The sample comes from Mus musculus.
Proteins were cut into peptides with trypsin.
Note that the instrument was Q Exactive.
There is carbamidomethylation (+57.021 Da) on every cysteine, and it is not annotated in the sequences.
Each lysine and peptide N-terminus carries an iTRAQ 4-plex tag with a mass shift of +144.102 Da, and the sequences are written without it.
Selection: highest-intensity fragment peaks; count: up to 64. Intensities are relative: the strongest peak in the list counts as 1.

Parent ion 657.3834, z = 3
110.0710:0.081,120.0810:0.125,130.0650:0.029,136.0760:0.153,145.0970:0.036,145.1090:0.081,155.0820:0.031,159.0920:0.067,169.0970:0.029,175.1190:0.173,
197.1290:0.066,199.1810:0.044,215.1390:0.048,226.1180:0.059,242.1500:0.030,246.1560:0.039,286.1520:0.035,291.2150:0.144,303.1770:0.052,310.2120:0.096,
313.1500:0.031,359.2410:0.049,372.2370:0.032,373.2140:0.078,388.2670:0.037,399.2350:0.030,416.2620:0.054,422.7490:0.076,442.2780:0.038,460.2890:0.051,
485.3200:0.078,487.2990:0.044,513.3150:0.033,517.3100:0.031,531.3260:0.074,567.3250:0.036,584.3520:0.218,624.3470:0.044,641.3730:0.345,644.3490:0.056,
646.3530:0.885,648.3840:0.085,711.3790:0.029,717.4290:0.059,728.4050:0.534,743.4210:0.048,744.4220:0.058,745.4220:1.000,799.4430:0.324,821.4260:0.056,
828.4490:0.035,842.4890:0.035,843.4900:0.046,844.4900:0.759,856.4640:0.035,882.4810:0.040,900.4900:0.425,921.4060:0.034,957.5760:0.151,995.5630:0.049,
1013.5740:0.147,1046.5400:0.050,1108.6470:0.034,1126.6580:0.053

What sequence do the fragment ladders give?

Taking the precursor at m/z 657.3834 with its charge of 3+, we get a neutral mass of 1969.128 Da.

Series: y; read from: C-terminus; start: water plus a proton (19.018):
y1 175.1190: +156.1012 = R
y2 303.1770: +128.0580 = Q
y3 416.2620: +113.0850 = L/I
y4 487.2990: +71.0370 = A
y5 584.3520: +97.0530 = P
y6 641.3730: +57.0210 = G
y7 728.4050: +87.0320 = S
y8 799.4430: +71.0380 = A
y9 900.4900: +101.0470 = T
y10 1013.5740: +113.0840 = L/I
y11 1126.6580: +113.0840 = L/I
From: last y ion; to: whole peptide (MH+); difference: 843.48 = a stretch that the mass alone does not identify

b series, N-terminal residue first, counted from a proton (1.007):
b1 246.1560: +245.1487 = T with the terminal +144.10
b2 359.2410: +113.0850 = L/I
b3 460.2890: +101.0480 = T
b4 531.3260: +71.0370 = A
b5 646.3530: +115.0270 = D
b6 745.4220: +99.0690 = V
b7 844.4900: +99.0680 = V
b8 957.5760: +113.0860 = L/I

Peptide match TLTADVVLLTASGPALQR; calc. mass 1969.133 Da. Telling L from I takes more than these masses.

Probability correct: 99%
Fragment annotation: 145.1090 (tag ion), 155.0820 (GP internal), 169.0970 (PA internal), 175.1190 (y1), 197.1290 (LT-18 internal), 215.1390 (LT internal), 226.1180 (GPA internal), 242.1500 (LQ internal), 246.1560 (b1), 286.1520 (y2-17), 303.1770 (y2), 313.1500 (ASGP internal), 359.2410 (b2), 399.2350 (y3-17), 416.2620 (y3), 442.2780 (b3-18), 460.2890 (b3), 487.2990 (y4), 513.3150 (b4-18), 531.3260 (b4), 567.3250 (y5-17), 584.3520 (y5), 624.3470 (y6-17), 641.3730 (y6), 646.3530 (b5), 711.3790 (y7-17), 717.4290 (a6), 728.4050 (y7), 745.4220 (b6), 799.4430 (y8), 844.4900 (b7), 882.4810 (y9-18), 900.4900 (y9), 957.5760 (b8), 995.5630 (y10-18), 1013.5740 (y10), 1108.6470 (y11-18), 1126.6580 (y11)